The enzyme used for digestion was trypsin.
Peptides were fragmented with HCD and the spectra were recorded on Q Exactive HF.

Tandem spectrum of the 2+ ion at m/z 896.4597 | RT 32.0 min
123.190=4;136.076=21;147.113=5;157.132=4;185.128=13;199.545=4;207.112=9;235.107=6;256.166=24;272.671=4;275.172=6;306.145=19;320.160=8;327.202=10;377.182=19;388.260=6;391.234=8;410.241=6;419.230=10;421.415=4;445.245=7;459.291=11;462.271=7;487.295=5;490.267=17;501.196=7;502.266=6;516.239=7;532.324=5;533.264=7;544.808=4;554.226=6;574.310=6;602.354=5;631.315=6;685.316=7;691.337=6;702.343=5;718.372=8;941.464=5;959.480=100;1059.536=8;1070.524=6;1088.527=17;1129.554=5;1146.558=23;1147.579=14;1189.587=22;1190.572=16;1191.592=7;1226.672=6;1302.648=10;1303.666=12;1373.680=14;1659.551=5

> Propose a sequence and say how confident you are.
LAAYALTEPGSGSDALGAK
Match probability: 0.99

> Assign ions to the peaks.
- 136.08: immonium Y
- 147.11: y(1)
- 157.13: a(2)
- 185.13: b(2)
- 207.11: int(AY-CO)
- 235.11: int(AY)
- 256.17: b(3)
- 275.17: y(3)
- 306.15: int(AAY)
- 377.18: int(AAYA)
- 388.26: y(4)
- 391.23: a(4)
- 419.23: b(4)
- 459.29: y(5)
- 462.27: a(5)
- 490.27: b(5)
- 501.20: int(PGSGSD)
- 574.31: y(6)
- 718.37: y(8)
- 941.46: y(11)-H2O
- 959.48: y(11)
- 1070.52: y(12)-H2O
- 1088.53: y(12)
- 1189.59: y(13)
- 1302.65: y(14)
- 1373.68: y(15)

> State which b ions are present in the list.
b2, b3, b4 and b5.

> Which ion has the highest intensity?
What appears at m/z 959.480 is y(11), namely the last 11 residues (PGSGSDALGAK), charge 1+.